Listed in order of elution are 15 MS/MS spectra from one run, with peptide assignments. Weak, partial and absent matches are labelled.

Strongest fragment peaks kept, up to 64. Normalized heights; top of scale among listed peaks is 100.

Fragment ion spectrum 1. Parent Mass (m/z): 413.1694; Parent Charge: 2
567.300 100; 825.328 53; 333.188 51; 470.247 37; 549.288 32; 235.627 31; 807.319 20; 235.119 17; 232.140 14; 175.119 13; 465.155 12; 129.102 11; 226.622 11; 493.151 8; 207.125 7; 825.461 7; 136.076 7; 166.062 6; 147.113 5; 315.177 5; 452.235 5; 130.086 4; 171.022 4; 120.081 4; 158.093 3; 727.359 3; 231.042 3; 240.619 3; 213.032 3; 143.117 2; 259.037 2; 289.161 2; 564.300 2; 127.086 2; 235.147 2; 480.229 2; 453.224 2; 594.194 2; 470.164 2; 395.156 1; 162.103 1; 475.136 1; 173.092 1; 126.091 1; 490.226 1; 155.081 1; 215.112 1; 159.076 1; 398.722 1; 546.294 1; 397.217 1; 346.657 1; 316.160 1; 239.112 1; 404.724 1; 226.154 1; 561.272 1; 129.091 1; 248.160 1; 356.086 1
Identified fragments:
- 158.093: y1-NH3
- 159.076: int(TG)
- 175.119: y1
- 207.125: int(PH-CO)
- 215.112: y2-NH3
- 226.622: y4-H2O^2
- 231.042: a2
- 232.140: y2
- 235.119: int(PH)
- 235.627: y4^2
- 239.112: int(HT)
- 259.037: b2
- 315.177: y3-H2O
- 316.160: y3-NH3
- 333.188: y3
- 452.235: y4-H2O
- 453.224: y4-NH3
- 465.155: a4
- 470.247: y4
- 475.136: b4-H2O
- 493.151: b4
- 549.288: y5-H2O
- 567.300: y5
- 594.194: b5
- 825.328: precursor
Peptide: C[+39.9949]DPHTGR
Match confidence: 75%
Other candidates: n/a
Observed mass: 824.324 Da

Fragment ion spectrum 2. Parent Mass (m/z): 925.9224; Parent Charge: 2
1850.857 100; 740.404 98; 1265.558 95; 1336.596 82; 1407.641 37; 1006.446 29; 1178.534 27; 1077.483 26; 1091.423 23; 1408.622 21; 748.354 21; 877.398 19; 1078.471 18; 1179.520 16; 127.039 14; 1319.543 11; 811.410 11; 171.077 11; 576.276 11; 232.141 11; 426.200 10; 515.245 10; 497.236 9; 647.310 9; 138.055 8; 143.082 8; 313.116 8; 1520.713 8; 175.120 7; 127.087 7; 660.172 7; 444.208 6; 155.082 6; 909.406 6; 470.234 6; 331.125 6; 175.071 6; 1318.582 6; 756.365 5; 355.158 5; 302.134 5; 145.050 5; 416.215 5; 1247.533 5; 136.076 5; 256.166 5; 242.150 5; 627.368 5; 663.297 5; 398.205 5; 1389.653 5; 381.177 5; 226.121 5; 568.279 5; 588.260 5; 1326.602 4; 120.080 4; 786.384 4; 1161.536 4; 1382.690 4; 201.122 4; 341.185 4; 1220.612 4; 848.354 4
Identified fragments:
- 143.082: int(AA)
- 175.120: y1
- 201.122: int(SL)
- 232.141: y2
- 256.166: int(LAA)
- 302.134: int(TAE)
- 313.116: b4-H2O
- 331.125: b4
- 416.215: a5
- 426.200: b5-H2O
- 444.208: b5
- 497.236: b6-H2O
- 515.245: b6
- 568.279: b7-H2O
- 576.276: y6
- 647.310: y7
- 748.354: y8
- 756.365: b9-H2O
- 877.398: y9
- 1006.446: y10
- 1077.483: y11
- 1178.534: y12
- 1247.533: y13-H2O
- 1265.558: y13
- 1318.582: y14-H2O
- 1336.596: y14
- 1407.641: y15
- 1520.713: y16
Peptide: AGN[+0.9840]SLAASTAEETAGSAQ[+0.9840]GR
Match confidence: 95%
Other candidates: n/a
Theoretical neutral mass: 1849.8290 Da; Bonds covered: 13 of 19; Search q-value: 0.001; From protein: Laminin subunit beta-2 (LAMB2, P55268); Observed mass: 1849.830 Da

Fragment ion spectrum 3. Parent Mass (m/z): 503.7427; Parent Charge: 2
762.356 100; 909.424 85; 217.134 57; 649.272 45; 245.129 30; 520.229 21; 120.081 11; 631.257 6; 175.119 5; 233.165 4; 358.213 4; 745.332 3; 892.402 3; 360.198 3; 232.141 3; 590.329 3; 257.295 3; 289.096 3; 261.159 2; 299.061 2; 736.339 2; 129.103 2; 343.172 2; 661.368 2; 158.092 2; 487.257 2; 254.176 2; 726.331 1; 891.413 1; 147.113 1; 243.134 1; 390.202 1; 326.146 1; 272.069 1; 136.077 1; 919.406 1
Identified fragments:
- 120.081: imm. F
- 158.092: y1-NH3
- 175.119: y1
- 217.134: a2
- 232.141: y2
- 233.165: int(FL-CO)
- 243.134: int(LE)
- 245.129: b2
- 261.159: int(FL)
- 289.096: int(C[+57.0215]Q)
- 343.172: y3-NH3
- 358.213: b3
- 360.198: y3
- 390.202: int(FLE)
- 487.257: b4
- 520.229: y4
- 631.257: y5-H2O
- 649.272: y5
- 745.332: y6-NH3
- 762.356: y6
- 891.413: y7-H2O
- 892.402: y7-NH3
- 909.424: y7
Peptide: PFLEC[+57.0215]QGR
Match confidence: 99%
Other candidates: n/a
Theoretical neutral mass: 1005.4702 Da; Bonds covered: 7 of 7; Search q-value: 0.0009; From protein: Collagen alpha-4(IV) chain (COL4A4, P53420); Observed mass: 1005.471 Da

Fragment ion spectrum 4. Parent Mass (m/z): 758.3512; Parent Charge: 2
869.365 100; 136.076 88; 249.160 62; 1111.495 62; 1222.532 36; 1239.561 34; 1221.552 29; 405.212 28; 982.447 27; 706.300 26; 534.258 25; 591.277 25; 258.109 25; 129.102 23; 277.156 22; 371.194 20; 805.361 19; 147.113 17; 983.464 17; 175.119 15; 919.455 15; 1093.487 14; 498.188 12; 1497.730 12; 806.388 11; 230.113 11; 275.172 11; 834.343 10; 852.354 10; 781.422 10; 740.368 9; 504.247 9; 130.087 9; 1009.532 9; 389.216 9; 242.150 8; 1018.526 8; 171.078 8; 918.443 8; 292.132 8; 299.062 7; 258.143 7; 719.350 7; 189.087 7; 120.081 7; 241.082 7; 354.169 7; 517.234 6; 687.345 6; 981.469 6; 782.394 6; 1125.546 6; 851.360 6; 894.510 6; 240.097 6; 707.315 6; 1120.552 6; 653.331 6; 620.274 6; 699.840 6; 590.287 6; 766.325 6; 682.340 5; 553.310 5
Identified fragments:
- 129.102: y1-H2O
- 130.087: y1-NH3
- 136.076: imm. Y
- 147.113: y1
- 230.113: int(QE-CO)
- 240.097: int(QE-H2O)
- 242.150: int(LQ)
- 249.160: a2
- 258.109: int(QE)
- 258.143: y2-NH3
- 275.172: y2
- 277.156: b2
- 371.194: int(LQE)
- 389.216: y3
- 405.212: b3
- 504.247: y4
- 517.234: b4-NH3
- 534.258: b4
- 591.277: y5
- 620.274: y10^2
- 706.300: y6
- 851.360: y7-H2O
- 852.354: y7-NH3
- 869.365: y7
- 982.447: y8
- 1093.487: y9-H2O
- 1111.495: y9
- 1221.552: y10-H2O
- 1222.532: y10-NH3
- 1239.561: y10
Peptide: YLQEIYN[+0.9840]SN[+0.9840]NQK
Match confidence: 95%
Other candidates: YLQEIYN[+0.9840]SNN[+0.9840]QK (5%)
Theoretical neutral mass: 1514.6889 Da; Bonds covered: 10 of 11; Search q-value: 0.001; From protein: Fibrinogen gamma chain (FGG, P02679); Observed mass: 1514.688 Da

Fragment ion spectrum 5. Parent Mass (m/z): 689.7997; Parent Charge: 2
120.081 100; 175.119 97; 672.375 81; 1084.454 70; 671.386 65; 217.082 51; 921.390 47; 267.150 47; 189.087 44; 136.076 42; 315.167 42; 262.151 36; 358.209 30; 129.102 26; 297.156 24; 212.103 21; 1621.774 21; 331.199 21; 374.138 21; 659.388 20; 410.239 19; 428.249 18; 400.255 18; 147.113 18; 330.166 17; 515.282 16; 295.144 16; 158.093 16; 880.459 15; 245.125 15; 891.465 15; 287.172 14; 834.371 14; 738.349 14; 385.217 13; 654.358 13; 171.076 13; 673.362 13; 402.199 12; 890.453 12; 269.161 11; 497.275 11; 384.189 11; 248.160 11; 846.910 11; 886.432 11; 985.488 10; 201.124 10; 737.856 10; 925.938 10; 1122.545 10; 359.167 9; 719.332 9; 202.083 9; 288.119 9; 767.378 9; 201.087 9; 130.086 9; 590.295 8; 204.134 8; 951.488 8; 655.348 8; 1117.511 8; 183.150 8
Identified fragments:
- 120.081: imm. F
- 136.076: imm. Y
- 158.093: y1-NH3
- 175.119: y1
- 245.125: y2-NH3
- 262.151: y2
- 267.150: a2
- 295.144: b2
- 359.167: y3-H2O
- 590.295: y5
- 719.332: y6
- 921.390: y8
- 1084.454: y9
Peptide: FFYSDQ[+0.9840]NVDSR
Match confidence: 90%
Other candidates: FFYSDQN[+0.9840]VDSR (10%)
Theoretical neutral mass: 1377.5837 Da; Bonds covered: 6 of 10; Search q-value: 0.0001; Observed mass: 1377.585 Da

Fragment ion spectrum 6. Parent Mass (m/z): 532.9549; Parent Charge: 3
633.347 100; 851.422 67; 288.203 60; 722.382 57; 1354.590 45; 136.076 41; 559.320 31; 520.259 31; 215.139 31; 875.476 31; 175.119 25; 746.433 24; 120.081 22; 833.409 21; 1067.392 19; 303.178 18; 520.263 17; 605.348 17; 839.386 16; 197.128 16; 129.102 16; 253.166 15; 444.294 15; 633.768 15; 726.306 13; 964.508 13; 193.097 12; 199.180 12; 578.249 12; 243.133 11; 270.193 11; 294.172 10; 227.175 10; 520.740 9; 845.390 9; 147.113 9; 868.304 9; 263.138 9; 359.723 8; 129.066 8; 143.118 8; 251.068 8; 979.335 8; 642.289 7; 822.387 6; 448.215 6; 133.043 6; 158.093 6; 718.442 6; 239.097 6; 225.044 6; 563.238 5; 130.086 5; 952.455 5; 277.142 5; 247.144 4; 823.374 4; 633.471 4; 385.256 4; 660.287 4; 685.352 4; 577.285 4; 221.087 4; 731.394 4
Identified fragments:
- 136.076: imm. Y
- 158.093: y1-NH3
- 175.119: y1
- 199.180: int(LI-CO)
- 215.139: int(EL-CO)
- 227.175: int(LI)
- 243.133: int(EL)
- 270.193: y2-H2O
- 277.142: b2-NH3
- 288.203: y2
- 444.294: y3
- 520.263: b4
- 559.320: y4
- 577.285: b9^2
- 605.348: a5
- 633.347: b5
- 722.382: y5
- 746.433: b6
- 833.409: y6-H2O
- 851.422: y6
- 875.476: b7
- 964.508: y7
Peptide: HRPELIEYDK[+27.9949]LR
Match confidence: 90%
Other candidates: n/a
Theoretical neutral mass: 1595.8420 Da; Bonds covered: 8 of 11; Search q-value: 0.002; From protein: Alpha-actinin-4 (ACTN4, O43707); Observed mass: 1595.843 Da

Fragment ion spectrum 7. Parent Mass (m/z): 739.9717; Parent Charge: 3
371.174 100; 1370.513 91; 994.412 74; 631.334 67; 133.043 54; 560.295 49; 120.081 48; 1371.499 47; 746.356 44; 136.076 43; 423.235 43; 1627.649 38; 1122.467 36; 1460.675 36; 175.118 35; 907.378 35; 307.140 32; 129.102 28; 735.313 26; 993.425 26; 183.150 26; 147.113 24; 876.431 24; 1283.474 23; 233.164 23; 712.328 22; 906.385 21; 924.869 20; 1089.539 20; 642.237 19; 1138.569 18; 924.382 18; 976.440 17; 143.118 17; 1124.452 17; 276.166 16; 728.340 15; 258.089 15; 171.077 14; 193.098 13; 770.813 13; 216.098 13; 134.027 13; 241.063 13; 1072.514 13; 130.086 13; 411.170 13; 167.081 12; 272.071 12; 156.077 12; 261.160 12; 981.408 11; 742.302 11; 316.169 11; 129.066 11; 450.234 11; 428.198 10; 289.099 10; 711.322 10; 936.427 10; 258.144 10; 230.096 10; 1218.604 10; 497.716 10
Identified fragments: no ion series assigned
Peptide: unidentified
Observed mass: 2216.893 Da

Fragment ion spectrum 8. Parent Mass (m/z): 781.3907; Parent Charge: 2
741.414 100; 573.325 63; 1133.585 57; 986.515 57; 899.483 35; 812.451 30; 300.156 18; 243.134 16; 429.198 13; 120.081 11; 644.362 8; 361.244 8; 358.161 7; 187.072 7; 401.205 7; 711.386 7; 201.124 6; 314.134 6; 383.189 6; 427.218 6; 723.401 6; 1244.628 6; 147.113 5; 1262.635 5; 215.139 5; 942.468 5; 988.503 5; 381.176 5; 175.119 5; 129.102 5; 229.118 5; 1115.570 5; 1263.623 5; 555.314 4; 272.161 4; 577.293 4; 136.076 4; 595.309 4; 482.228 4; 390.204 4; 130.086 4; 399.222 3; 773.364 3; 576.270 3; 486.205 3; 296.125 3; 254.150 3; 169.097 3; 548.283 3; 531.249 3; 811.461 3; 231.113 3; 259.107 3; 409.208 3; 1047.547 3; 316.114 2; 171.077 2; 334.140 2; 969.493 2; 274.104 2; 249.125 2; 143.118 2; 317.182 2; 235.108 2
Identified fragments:
- 120.081: imm. F
- 129.102: y1-H2O
- 130.086: y1-NH3
- 147.113: y1
- 169.097: int(AP)
- 187.072: b2
- 201.124: int(DL-CO)
- 215.139: int(TL)
- 229.118: int(DL)
- 235.108: int(FS)
- 243.134: int(LQ[+0.9840])
- 272.161: a3
- 296.125: int(PDT-H2O)
- 300.156: b3
- 314.134: int(PDT)
- 358.161: int(DLQ[+0.9840])
- 361.244: y3
- 381.176: int(PAPD)
- 390.204: int(LQ[+0.9840]F)
- 401.205: a4
- 427.218: int(PDTL)
- 429.198: b4
- 482.228: int(PAPDT)
- 555.314: y5-H2O
- 573.325: y5
- 576.270: b5
- 595.309: int(PAPDTL)
- 644.362: y6
- 723.401: y7-H2O
- 741.414: y7
- 812.451: y8
- 899.483: y9
- 969.493: y10-NH3
- 986.515: y10
- 1115.570: y11-H2O
- 1133.585: y11
- 1244.628: y12-H2O
- 1262.635: y12
Peptide: ADLQ[+0.9840]FSSAPAPDTLK
Match confidence: 99%
Other candidates: n/a
Theoretical neutral mass: 1560.7672 Da; Bonds covered: 11 of 14; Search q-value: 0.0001; From protein: Collagen alpha-4(IV) chain (COL4A4, P53420); Observed mass: 1560.767 Da

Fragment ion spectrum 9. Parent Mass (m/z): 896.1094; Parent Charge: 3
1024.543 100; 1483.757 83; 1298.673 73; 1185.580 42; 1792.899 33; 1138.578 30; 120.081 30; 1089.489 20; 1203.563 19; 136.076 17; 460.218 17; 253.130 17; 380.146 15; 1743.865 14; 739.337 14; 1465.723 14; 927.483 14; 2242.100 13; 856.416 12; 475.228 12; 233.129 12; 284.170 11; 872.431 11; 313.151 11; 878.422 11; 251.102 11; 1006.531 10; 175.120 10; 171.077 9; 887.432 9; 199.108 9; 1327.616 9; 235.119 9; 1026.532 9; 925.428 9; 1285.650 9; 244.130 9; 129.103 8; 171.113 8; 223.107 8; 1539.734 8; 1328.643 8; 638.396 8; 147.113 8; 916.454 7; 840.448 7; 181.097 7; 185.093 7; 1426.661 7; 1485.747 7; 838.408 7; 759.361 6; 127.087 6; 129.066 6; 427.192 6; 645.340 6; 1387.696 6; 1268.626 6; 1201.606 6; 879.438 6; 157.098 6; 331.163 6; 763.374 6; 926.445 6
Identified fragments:
- 120.081: imm. F
- 129.103: y1-H2O
- 136.076: imm. Y
- 147.113: y1
- 157.098: int(SP-CO)
- 171.113: int(AV)
- 181.097: int(PT-H2O)
- 185.093: int(SP)
- 199.108: int(PT)
- 223.107: b5^2
- 244.130: int(SK[+27.9949])
- 284.170: y2
- 313.151: b3-H2O
- 331.163: b3
- 427.192: b5-H2O
- 460.218: int(PTFN)
- 638.396: y6
- 739.337: b9-H2O
- 838.408: b10-H2O
- 840.448: y8
- 856.416: b10
- 872.431: y16^2
- 925.428: b11-H2O
- 927.483: y9
- 1006.531: y10-H2O
- 1024.543: y10
- 1138.578: y11
- 1203.563: b13
- 1268.626: y12-NH3
- 1285.650: y12
- 1465.723: y14-H2O
- 1483.757: y14
- 1743.865: y16
- 2242.100: y22
Peptide: SSK[+27.9949]GGPGSAVSPYPTFNPSSDVAALHK
Match confidence: 45%
Other candidates: [+27.9949]-SSKGGPGSAVSPYPTFNPSSDVAALHK (30%); S[+27.9949]SKGGPGSAVSPYPTFNPSSDVAALHK (5%); SS[+27.9949]KGGPGSAVSPYPTFNPSSDVAALHK (5%)
From protein: Annexin A1 (ANXA1, P04083); Observed mass: 2685.306 Da

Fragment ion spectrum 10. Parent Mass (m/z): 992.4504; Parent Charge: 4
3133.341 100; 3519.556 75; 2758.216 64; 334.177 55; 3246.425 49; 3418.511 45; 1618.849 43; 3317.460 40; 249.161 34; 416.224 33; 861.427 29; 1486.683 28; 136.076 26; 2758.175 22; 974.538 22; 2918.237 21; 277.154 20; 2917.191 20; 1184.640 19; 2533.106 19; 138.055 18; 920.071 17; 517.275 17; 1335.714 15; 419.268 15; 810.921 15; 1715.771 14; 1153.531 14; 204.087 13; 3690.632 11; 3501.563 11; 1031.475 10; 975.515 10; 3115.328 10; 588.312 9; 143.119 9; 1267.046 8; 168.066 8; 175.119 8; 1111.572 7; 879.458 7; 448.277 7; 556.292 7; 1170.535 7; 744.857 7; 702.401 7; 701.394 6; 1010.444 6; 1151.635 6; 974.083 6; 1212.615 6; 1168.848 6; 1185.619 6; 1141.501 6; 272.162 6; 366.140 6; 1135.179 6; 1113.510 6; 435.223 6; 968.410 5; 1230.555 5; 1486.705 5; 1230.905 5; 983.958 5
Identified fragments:
- 136.076: imm. Y
- 175.119: y1
- 249.161: a2
- 272.162: int(GIT)
- 277.154: b2
- 334.177: b3
- 416.224: y4
- 435.223: int(YGIT)
- 517.275: y5
- 556.292: y10^2
- 588.312: y6
- 701.394: y7
- 702.401: y7 isotope
- 861.427: y8
- 920.071: y25^3
- 1111.572: y10
- 1212.615: y11
- 1230.555: y34^3
- 1267.046: y23^2
- 1486.683: y14
- 1715.771: y16
- 2533.106: y23
- 2758.175: y25
- 2918.237: y26
- 3115.328: y28-H2O
- 3133.341: y28
- 3246.425: y29
- 3317.460: y30
- 3418.511: y31
- 3501.563: y32-H2O
- 3519.556: y32
Peptide: LYGITTALSQC[+57.0215]PQGHNYC[+57.0215]SVN[+0.9840]NGGC[+57.0215]THLC[+57.0215]LATPGSR isolated at M+1
Match confidence: 85%
Other candidates: n/a
Theoretical neutral mass: 3964.7713 Da; Bonds covered: 20 of 35; From protein: Nidogen-1 (NID1, P14543); Observed mass: 3965.772 Da (M+1 peak)

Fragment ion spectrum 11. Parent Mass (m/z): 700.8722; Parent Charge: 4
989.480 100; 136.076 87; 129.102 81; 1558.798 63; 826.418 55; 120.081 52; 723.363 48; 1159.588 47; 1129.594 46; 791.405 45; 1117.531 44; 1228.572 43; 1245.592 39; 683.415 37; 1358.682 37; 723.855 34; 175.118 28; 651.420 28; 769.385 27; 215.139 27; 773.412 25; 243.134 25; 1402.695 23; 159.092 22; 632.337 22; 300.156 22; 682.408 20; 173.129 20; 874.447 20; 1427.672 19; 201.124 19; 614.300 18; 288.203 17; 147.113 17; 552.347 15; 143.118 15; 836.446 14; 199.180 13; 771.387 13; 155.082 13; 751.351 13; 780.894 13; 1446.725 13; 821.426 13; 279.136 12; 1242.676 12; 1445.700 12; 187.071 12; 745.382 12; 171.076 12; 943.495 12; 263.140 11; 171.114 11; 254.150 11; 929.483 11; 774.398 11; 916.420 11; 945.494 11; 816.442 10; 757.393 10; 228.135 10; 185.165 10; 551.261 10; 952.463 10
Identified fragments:
- 136.076: imm. Y
- 143.118: a2
- 155.082: int(PG)
- 171.114: b2
- 173.129: int(IS-CO)
- 175.118: y1
- 187.071: int(EG)
- 201.124: int(IS)
- 215.139: int(Q[+0.9840]L-CO)
- 243.134: int(Q[+0.9840]L)
- 254.150: int(PGV)
- 263.140: int(VY)
- 300.156: int(GQ[+0.9840]L)
- 552.347: b6
- 614.300: y10-H2O^2
- 632.337: y5
- 651.420: b7
- 723.363: y12^2
- 769.385: y6
- 771.387: y13-NH3^2
- 826.418: y7
- 836.446: y14^2
- 929.483: y16^2
- 989.480: y8
- 1117.531: y9
- 1129.594: b11
- 1228.572: y10-NH3
- 1242.676: b12
- 1245.592: y10
- 1358.682: y11
- 1445.700: y12
- 1558.798: y13
Peptide: GLKPGVVYEGQ[+0.9840]LISIQQYGHQEVTR
Match confidence: 95%
Other candidates: n/a
Theoretical neutral mass: 2799.4555 Da; Bonds covered: 15 of 24; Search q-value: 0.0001; From protein: Fibronectin (FN1, P02751); Observed mass: 2799.460 Da

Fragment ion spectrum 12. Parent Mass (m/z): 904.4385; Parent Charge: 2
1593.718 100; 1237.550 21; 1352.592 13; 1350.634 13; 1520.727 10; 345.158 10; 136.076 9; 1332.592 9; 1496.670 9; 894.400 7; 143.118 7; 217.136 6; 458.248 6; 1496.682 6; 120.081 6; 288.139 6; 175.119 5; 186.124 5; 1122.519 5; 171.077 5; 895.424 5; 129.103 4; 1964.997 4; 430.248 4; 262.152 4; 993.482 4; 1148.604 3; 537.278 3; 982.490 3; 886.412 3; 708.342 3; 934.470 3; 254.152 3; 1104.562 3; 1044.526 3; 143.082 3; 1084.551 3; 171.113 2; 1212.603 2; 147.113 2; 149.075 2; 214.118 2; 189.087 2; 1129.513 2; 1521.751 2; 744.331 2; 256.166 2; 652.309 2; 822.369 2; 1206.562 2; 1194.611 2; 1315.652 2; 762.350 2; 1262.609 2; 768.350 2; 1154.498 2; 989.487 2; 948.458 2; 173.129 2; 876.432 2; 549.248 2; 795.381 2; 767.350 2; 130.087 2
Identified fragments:
- 120.081: imm. F
- 175.119: y1
- 288.139: b2
- 345.158: b3
- 430.248: a4
- 458.248: b4
- 537.278: y4
- 652.309: y5
- 762.350: y6-H2O
- 894.400: y7
- 895.424: precursor-H2O^2
- 993.482: y8
- 1122.519: y9
- 1237.550: y10
- 1350.634: y11
- 1520.727: y13
Peptide: MK[+27.9949]GLIDEVNQDFTNR
Match confidence: 90%
Other candidates: n/a
Theoretical neutral mass: 1806.8570 Da; Bonds covered: 10 of 14; From protein: Fibrinogen alpha chain (FGA, P02671); Observed mass: 1806.862 Da

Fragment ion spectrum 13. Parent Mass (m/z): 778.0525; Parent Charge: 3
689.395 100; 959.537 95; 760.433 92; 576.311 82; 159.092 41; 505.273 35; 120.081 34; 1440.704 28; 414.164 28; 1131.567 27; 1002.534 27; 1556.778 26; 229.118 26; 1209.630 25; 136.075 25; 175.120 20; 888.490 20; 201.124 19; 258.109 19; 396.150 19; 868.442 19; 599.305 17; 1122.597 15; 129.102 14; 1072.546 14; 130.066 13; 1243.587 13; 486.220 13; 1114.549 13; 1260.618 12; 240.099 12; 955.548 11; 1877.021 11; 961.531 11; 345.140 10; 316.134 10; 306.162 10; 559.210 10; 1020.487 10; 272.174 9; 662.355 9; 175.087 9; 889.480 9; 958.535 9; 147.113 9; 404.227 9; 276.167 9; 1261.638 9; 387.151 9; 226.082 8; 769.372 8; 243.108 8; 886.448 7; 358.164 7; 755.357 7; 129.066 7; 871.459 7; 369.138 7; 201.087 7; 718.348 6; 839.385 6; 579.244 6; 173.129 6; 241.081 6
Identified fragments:
- 159.092: imm. W
- 175.120: y1
- 201.124: a2
- 229.118: b2
- 240.099: int(EQ-H2O)
- 243.108: int(NQ)
- 258.109: int(EQ)
- 276.167: y2
- 358.164: b3
- 369.138: int(Q[+0.9840]EQ-H2O)
- 387.151: int(Q[+0.9840]EQ)
- 404.227: y3
- 486.220: b4
- 505.273: y4
- 576.311: y5
- 599.305: b5
- 689.395: y6
- 755.357: b7-H2O
- 760.433: y7
- 868.442: b8-H2O
- 871.459: y8-NH3
- 886.448: b8
- 888.490: y8
- 1002.534: y9
- 1114.549: y10-NH3
- 1131.567: y10
- 1243.587: y11-NH3
- 1260.618: y11
Peptide: VQ[+0.9840]EQLSSLWEENQALATQTR
Match confidence: 98%
Other candidates: n/a
Theoretical neutral mass: 2331.1343 Da; Bonds covered: 16 of 19; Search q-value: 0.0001; From protein: Laminin subunit alpha-5 (LAMA5, O15230); Observed mass: 2331.136 Da

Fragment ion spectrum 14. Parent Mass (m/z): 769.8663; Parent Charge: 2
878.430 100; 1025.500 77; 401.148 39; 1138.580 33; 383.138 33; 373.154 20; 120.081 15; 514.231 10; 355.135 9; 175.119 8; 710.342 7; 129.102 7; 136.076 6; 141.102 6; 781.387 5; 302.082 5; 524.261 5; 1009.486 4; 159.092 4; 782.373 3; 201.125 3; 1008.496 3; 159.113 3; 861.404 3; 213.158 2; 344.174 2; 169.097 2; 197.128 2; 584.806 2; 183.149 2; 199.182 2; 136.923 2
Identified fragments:
- 120.081: imm. F
- 136.076: imm. Y
- 141.102: int(PA-CO)
- 159.092: imm. W
- 169.097: int(PA)
- 175.119: y1
- 213.158: int(VI)
- 302.082: b3
- 344.174: y2-NH3
- 373.154: a4
- 383.138: b4-H2O
- 401.148: b4
- 514.231: b5
- 524.261: y3
- 710.342: y4
- 781.387: y5
- 861.404: y6-NH3
- 878.430: y6
- 1025.500: y7
- 1138.580: y8
Peptide: C[+39.9949]ASVIFPAWYWR
Match confidence: 70%
Other candidates: n/a
Observed mass: 1537.718 Da

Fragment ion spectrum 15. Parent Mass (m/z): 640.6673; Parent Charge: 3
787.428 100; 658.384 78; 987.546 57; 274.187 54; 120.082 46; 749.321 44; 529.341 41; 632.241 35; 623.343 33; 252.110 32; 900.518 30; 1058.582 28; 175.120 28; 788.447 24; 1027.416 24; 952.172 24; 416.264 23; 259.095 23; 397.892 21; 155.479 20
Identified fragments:
- 175.120: y1
- 259.095: b2
- 416.264: y3
- 529.341: y4
- 632.241: b5-H2O
- 658.384: y5
- 749.321: b6
- 787.428: y6
- 900.518: y7
- 987.546: y8
- 1058.582: y9
Peptide: EELMM[+15.9949]VLASLEQ[+0.9840]LQIR
Match confidence: 60%
Other candidates: EELM[+15.9949]MVLASLEQ[+0.9840]LQIR (35%)
From protein: Laminin subunit alpha-5 (LAMA5, O15230); Observed mass: 1918.980 Da

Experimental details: The sample material stems from Homo sapiens. Recorded for this sample: material: laser-microdissected glomeruli (FFPE kidney biopsy). Proteolysis was carried out with trypsin.